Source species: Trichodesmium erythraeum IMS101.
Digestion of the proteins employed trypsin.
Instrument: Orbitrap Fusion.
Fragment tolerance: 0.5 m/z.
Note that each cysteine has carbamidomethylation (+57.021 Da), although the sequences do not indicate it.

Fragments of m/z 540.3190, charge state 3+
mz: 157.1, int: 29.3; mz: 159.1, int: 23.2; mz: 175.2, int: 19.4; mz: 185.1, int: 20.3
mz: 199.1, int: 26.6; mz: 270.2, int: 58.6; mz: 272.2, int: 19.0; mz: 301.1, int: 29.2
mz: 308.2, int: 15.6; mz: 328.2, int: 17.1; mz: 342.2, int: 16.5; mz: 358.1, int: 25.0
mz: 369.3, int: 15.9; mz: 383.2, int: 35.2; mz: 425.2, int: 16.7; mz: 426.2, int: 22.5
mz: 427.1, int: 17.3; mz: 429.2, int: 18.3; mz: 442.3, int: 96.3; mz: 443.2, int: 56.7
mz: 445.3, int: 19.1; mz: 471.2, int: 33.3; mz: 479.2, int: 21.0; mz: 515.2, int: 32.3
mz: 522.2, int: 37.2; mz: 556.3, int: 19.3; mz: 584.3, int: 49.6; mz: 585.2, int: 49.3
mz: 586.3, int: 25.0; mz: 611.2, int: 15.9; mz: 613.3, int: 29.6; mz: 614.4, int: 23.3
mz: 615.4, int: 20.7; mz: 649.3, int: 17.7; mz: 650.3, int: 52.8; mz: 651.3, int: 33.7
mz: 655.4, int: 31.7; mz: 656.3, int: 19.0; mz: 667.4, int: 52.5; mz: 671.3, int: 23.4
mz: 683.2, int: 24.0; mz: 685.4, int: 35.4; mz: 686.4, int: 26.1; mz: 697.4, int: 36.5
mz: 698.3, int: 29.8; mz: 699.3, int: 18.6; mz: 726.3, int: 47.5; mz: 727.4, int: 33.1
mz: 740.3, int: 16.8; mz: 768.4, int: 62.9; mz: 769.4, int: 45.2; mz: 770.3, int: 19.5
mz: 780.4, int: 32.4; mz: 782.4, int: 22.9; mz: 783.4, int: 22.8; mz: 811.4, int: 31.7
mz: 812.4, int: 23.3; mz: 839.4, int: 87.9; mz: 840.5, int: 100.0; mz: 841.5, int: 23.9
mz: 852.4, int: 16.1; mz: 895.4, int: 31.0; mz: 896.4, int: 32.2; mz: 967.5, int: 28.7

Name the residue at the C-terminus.
Arginine, symbol R.

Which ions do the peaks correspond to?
{"175.2": "y1", "442.3": "y4", "270.2": "y5^2", "667.4": "y6", "780.4": "y7", "426.2": "y8^2", "301.1": "b2", "358.1": "b3", "471.2": "b4", "584.3": "b5", "697.4": "b6", "768.4": "b7", "839.4": "b8", "157.1": "y1-18", "328.2": "y3-17", "425.2": "y4-17", "649.3": "y6-18", "556.3": "a5"}

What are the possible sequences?
YHGLLIAALQPPLGR
Match probability: 99%
Alternatives: none in contention